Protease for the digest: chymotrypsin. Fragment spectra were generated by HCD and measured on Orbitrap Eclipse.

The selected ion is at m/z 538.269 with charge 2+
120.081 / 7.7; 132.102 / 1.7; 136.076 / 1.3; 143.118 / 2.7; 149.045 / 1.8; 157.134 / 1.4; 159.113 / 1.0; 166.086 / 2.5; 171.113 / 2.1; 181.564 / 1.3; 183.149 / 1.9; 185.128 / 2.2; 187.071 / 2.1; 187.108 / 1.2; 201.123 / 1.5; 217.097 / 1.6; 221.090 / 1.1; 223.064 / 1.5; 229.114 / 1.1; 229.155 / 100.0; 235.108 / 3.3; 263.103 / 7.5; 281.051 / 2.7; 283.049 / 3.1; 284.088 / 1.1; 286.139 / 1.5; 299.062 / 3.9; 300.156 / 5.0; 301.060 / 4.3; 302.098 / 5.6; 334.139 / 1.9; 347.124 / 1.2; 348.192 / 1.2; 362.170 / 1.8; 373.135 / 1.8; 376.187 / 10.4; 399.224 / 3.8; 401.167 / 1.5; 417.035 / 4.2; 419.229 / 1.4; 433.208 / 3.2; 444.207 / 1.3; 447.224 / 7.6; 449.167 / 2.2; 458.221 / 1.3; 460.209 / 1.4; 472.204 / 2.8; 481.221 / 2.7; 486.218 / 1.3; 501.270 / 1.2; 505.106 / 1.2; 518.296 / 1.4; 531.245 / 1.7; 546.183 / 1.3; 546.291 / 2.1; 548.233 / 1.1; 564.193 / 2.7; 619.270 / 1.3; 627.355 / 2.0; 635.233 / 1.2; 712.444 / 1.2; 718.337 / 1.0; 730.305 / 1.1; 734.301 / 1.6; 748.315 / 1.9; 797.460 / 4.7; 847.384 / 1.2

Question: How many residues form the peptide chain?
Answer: A total of 10 residues.

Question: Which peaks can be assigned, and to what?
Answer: {"y1": 132.102, "y2": 229.155, "b2": 263.103, "b3": 376.187, "b4": 447.224, "b5": 546.291, "b7": 718.337, "b8": 847.384, "a2": 235.108, "a3": 348.192, "a4": 419.229, "a5": 518.296, "internal AV-CO": 143.118, "internal IA-CO": 157.134, "internal AV": 171.113, "internal IA": 185.128, "internal GE": 187.071, "internal DGE-H2O": 284.088, "internal AVD": 286.139, "internal DIA": 300.156, "internal DGE": 302.098, "internal DIAV": 399.224, "internal VDGE": 401.167, "Imm-F": 120.081}

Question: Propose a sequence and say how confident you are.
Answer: FDIAVDGEPL
Certainty: very high, 99%

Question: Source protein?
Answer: Peptidyl-prolyl cis-trans isomerase A (PPIA, P62937), residues 8 to 17.